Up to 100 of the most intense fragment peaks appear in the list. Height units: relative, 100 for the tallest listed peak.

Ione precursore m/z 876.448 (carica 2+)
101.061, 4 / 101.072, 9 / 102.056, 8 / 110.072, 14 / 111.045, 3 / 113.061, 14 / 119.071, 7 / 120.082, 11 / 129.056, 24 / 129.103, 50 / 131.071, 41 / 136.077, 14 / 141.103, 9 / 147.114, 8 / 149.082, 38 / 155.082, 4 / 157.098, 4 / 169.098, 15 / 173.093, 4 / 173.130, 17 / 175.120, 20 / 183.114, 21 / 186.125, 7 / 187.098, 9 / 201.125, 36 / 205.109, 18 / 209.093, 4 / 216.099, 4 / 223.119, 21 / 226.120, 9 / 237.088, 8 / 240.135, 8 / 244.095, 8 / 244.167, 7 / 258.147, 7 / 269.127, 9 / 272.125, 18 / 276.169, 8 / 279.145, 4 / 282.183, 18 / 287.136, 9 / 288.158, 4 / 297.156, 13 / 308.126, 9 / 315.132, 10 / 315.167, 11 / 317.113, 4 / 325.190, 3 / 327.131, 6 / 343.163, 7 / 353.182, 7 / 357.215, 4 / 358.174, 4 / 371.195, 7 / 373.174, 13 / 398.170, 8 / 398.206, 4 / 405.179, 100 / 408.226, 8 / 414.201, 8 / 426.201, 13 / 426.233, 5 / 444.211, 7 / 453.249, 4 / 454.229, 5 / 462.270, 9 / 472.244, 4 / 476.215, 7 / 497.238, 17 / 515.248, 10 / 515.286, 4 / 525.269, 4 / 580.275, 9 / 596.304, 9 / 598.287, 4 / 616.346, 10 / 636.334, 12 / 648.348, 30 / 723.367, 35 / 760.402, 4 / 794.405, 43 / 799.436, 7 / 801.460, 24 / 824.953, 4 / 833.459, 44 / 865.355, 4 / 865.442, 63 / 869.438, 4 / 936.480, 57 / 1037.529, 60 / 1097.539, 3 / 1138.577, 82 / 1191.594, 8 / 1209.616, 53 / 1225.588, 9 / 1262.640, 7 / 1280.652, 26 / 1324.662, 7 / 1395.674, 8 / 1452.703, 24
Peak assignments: 175.12 y1, 276.17 y2, 462.27 y4, 636.33 y6, 723.37 y7, 794.41 y8, 865.44 y9, 936.48 y10, 1037.53 y11, 1138.58 y12, 1209.62 y13, 1280.65 y14, 1395.67 y15, 1452.70 y16, 201.13 b2, 357.22 b4, 472.24 b5, 1191.59 y13-H2O, 1262.64 y14-H2O, 183.11 b2-H2O, 282.18 b3-H2O, 454.23 b5-H2O, 525.27 b6-H2O, 596.30 b7-H2O, 869.44 b10-H2O, 173.13 a2, 129.10 internal-VG-CO, 155.08 internal-AT-H2O, 157.10 internal-VG, 173.09 internal-AT, 240.14 internal-TVG-H2O, 244.10 internal-GDA, 258.15 internal-TVG, 272.13 internal-VGD, 288.16 internal-SVT, 315.13 internal-GDAA, 315.17 internal-TAAA, 343.16 internal-VGDA, 373.17 internal-TVGD
Rank 1: VTVGDAATTAAASSSSVTR, 99%
Modified residues: none | Calculated mass: 1750.8697 Da | Share of listed intensity explained: 52% | Cleavages seen: 15 of 18 | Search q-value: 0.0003 | Source protein: Zinc finger and BTB domain-containing protein 21 (ZBTB21, Q9ULJ3) | Residues: 446-464 | Observed mass: 1750.881 Da | Residues whose order the peaks leave open: V1-T2, S16-V17

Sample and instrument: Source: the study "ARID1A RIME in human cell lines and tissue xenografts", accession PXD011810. Taxon: Homo sapiens. Recorded for this sample: treatment: BRG1 immunoprecipitation; extract: chromatin-bound proteins (RIME); method: Q Exactive HF, data-dependent MS2, label-free. Digestion enzyme: trypsin. Fragmentation | HCD.